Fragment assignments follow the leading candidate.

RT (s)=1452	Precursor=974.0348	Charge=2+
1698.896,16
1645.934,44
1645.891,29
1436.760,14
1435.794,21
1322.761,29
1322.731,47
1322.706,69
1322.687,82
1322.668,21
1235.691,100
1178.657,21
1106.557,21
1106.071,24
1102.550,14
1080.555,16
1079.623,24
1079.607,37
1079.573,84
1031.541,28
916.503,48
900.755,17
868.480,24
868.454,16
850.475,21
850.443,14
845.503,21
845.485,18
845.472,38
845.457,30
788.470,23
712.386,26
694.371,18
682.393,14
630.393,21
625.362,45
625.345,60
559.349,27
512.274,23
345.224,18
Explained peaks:
- 345.224: y3
- 512.274: b5
- 559.349: y5
- 625.362: b6
- 630.393: y6
- 694.371: b7-H2O
- 712.386: b7
- 788.470: y8
- 845.485: y9
- 850.475: b9-H2O
- 868.480: b9
- 916.503: y10
- 1031.541: b10
- 1079.573: y11
- 1178.657: y12
- 1235.691: y13
- 1322.706: y14
- 1435.794: y15
- 1645.934: y17
Assignment: SVDPLLSGVYAGSAATIGLR
Reliability: confident
Theoretical neutral mass: 1946.0473 Da
Share of listed intensity explained: 54%
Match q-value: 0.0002
Residues the ladder does not order: S1-D3, P4-L5, S13-A14, T16-I17, G18-R20

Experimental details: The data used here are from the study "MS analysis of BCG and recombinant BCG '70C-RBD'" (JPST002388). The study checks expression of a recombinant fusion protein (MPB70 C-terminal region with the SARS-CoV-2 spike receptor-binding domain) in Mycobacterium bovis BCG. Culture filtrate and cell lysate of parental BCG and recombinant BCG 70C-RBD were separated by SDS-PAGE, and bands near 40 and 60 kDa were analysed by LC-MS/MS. Conditions of this sample: organism: Mycobacterium bovis BCG; medium: Sauton medium; extract: SDS-PAGE gel band, in-gel trypsin digest. Proteins were proteolysed with trypsin. Instrument = TripleTOF 5600.